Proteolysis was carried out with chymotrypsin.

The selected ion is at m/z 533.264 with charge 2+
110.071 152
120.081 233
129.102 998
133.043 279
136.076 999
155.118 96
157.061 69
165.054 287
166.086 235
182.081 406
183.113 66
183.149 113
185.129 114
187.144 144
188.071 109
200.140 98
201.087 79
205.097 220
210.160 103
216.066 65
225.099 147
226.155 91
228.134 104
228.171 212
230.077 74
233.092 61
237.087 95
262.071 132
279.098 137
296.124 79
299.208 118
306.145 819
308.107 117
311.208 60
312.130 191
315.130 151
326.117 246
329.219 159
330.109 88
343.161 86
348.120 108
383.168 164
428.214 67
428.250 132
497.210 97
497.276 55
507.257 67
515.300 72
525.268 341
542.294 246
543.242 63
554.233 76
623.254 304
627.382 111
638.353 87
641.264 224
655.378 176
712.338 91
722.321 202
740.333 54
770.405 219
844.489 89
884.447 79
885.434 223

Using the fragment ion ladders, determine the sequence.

At charge 2+, a precursor m/z of 533.264 gives a neutral mass of 1064.513 Da.

b series | from N-terminus | start H+ (1.007):
b2 228.171: +227.164 = possibly K + V
b3 299.208: +71.037 = A
b4 428.250: +129.042 = E
b5 542.294: +114.044 = N
b6 655.378: +113.084 = L/I
b7 770.405: +115.027 = D
b8 884.447: +114.042 = N
From the final b ion to the whole peptide (MH+ minus water): 163.06 = Y

These steps get as far as <227.164>AENLDNY, leaving the gaps open. Read L as L or I.

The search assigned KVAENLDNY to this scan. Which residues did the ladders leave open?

227.164 = KV (calculated 227.163)
Its calculated mass is 1064.514 Da, and the precursor gives 1064.513.

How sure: 99%
Interpreted peaks:
136.076: immonium Y
182.081: y1
525.268: b5-NH3
542.294: b5
770.405: b7
228.171: b2
655.378: b6
315.130: internal-AEN
279.098: y2-NH3
428.250: b4
299.208: b3
627.382: a6
210.160: b2-H2O
638.353: b6-NH3
343.161: internal-NLD
884.447: b8
296.124: y2
428.214: internal-AENL